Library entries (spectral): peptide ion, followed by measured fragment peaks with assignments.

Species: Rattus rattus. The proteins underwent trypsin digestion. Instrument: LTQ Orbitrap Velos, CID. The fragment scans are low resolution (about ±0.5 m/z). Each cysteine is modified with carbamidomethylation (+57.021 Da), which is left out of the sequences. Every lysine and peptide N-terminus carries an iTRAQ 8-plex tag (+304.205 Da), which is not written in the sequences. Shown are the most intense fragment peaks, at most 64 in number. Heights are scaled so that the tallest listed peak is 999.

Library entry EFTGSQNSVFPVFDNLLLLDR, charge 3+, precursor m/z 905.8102
403.3 254 y3
434.3 309 b1
451.4 251
516.3 466 y4
569.4 572
578.4 220 b8++
581.4 250 b2
602.4 221
618.6 515
619.5 439
629.5 289 y5
640.4 229
657.8 374 y11++
658.5 596
682.5 201 b3
731.8 999 y12++
732.6 222
761.6 428
776.5 233
786.5 214
799.6 225 b12++
815.5 182 y14-H2O++
820.4 185
849.9 180
875.3 240
876.6 181
878.7 241
933.6 233
969.7 193
971.6 283 y8
972.7 250
988.3 180
1007.9 265
1018.9 185
1032.8 203
1036.6 193
1044.1 277 b16++
1045.1 419
1083.7 810
1101.0 684 b17++
1118.8 260 y9
1119.6 188 y9 isotope
1131.6 198
1137.7 188 b8-H2O
1157.8 759
1159.2 971
1159.8 877
1206.4 349
1213.9 513 b19++
1214.8 447
1248.9 190
1254.7 761 b9
1255.7 431 b9 isotope
1256.7 178
1314.7 599 y11
1315.7 712
1316.9 421
1401.7 505 b10
1402.7 531 b10 isotope
1403.8 206
1461.9 267 y12
1462.8 420
1463.9 201
1634.9 194
Est. probability: 99%

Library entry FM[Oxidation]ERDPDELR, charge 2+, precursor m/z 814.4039
288.3 91 y2
399.4 10
417.3 98 y3
418.3 15 y3 isotope
611.3 22 y5-H2O
612.4 19
629.4 503 y5
630.4 108 y5 isotope
664.4 13
726.5 10
727.5 11
728.5 14
752.6 37
773.7 56
774.5 21
782.7 999
783.5 17
784.6 18
900.7 11
918.5 12
934.7 19
935.5 289
936.5 101
998.5 18
999.5 293 b5
1000.5 82 b5 isotope
1147.6 65
1148.6 26
1211.6 49 b7
1212.5 28 b7 isotope
1276.6 39
1277.6 19
1340.6 30 b8
1341.5 12 b8 isotope
1389.7 10
Est. probability: 99%